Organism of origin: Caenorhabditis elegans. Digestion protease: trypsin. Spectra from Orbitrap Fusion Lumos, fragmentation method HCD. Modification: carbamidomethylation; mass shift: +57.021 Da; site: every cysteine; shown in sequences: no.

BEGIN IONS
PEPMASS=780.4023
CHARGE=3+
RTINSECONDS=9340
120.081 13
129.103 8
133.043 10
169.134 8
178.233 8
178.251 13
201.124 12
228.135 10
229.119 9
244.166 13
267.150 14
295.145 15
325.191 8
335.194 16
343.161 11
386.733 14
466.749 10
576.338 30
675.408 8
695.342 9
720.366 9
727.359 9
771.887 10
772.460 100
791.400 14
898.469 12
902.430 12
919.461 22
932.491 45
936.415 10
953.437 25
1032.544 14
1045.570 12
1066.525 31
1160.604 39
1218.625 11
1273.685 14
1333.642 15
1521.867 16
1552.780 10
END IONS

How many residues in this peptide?
The peptide has 22 residues.

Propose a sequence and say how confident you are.
FFASELSGNIIDICPVGALTSK
Reliability: confident, 99%

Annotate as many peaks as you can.
immonium F (120.081), y(1)-H2O (129.103), immonium C(cam) (133.043), int LS (201.124), int NI (228.135), int ID (229.119), a(2) (267.150), b(2) (295.145), int PVGA (325.191), y(3) (335.194), y(8)++ (386.733), y(9)++ (466.749), y(6) (576.338), y(7) (675.408), b(6) (695.342), y(8) (772.460), y(9) (932.491), b(9)-NH3 (936.415), b(9) (953.437), y(10) (1045.570), b(10) (1066.525), y(11) (1160.604), y(12) (1273.685)

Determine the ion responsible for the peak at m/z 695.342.
m/z 695.342 is labelled b(6), which refers to the first 6 residues (FFASEL), charge 1+.

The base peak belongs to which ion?
Ion: y(8). m/z: 772.460. Corresponds to the last 8 residues (PVGALTSK), charge 1+.

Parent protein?
NADH-ubiquinone oxidoreductase 75 kDa subunit, mitochondrial (nuo-5, Q9N4Y8), residues 216 to 237.